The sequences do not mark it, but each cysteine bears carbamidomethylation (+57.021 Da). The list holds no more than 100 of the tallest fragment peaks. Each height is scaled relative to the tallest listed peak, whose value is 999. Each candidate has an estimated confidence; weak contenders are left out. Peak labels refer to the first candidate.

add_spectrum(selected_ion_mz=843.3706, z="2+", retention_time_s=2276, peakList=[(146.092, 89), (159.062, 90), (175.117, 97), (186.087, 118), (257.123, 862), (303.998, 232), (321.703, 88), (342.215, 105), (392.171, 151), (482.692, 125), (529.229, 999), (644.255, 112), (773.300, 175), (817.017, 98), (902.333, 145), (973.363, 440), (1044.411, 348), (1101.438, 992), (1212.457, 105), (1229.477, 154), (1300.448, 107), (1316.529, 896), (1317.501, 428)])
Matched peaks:
175.117	y1
392.171	y3
529.229	y4
644.255	y5
773.300	y6
902.333	y7
973.363	y8
1044.411	y9
1101.438	y10
1229.477	y11
1316.529	y12
257.123	b3
1212.457	y11-NH3
186.087	int(GQ)
Proposed peptide: AGQLSQGAAEEDHGCR
Probability: 0.99
Intensity explained: 80% | Cleavages seen: 12 of 15 | Organism: Homo sapiens | Order not shown by the fragments: A1-Q3, G14-C15

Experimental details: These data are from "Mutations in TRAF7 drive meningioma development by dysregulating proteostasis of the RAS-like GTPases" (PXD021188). Sample from Homo sapiens. Tryptic digests of meningeal cells; about 3 µg peptides on an Ultimate 3000 RSLCnano with in-house C18 column and 140 min gradient, coupled to a Q Exactive HF; data-dependent top-16 acquisition, positive mode, HCD. Digestion: trypsin. Source instrument: Q Exactive HF.